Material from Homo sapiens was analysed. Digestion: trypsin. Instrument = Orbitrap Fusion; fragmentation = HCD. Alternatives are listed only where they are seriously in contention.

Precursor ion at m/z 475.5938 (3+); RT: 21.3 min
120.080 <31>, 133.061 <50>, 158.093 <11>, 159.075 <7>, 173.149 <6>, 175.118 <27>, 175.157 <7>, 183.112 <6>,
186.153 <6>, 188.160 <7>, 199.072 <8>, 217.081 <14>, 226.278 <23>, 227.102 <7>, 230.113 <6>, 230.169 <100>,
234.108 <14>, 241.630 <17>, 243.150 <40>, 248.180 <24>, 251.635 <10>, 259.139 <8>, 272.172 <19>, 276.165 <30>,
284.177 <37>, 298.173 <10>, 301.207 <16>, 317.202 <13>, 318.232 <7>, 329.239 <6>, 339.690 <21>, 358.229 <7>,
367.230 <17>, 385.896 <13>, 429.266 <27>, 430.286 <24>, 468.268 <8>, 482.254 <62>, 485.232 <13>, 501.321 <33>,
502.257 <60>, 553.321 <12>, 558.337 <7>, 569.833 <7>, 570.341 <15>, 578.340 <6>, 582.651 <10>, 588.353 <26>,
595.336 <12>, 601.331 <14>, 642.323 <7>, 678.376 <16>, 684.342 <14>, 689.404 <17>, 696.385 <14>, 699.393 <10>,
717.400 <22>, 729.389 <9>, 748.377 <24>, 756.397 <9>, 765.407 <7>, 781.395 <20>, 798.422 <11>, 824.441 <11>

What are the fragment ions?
{"y1": 175.118, "y2": 276.165, "y4": 502.257, "y4^2": 251.635, "y5": 601.331, "y6": 729.389, "b1": 367.230, "b2": 482.254, "b2^2": 241.630, "b3": 595.336, "b3^2": 298.173, "b4": 696.385, "b5": 824.441, "y1-NH3": 158.093, "y2-NH3": 259.139, "y4-NH3": 485.232, "b4-H2O": 678.376, "b4-H2O^2": 339.690, "cleaved tag": 230.169}

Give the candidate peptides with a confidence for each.
(+229.16)-HDITQVPETR 0.99

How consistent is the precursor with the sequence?
Theory gives m/z 475.5947; the error is then -1.9 ppm.

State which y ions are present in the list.
y1, y2, y4, y5 and y6.

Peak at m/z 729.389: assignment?
The ion y6 accounts for m/z 729.389: the last 6 residues (QVPETR), charge 1+.

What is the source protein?
Zinc finger protein 655 (ZNF655, Q8N720), residues 78 to 87.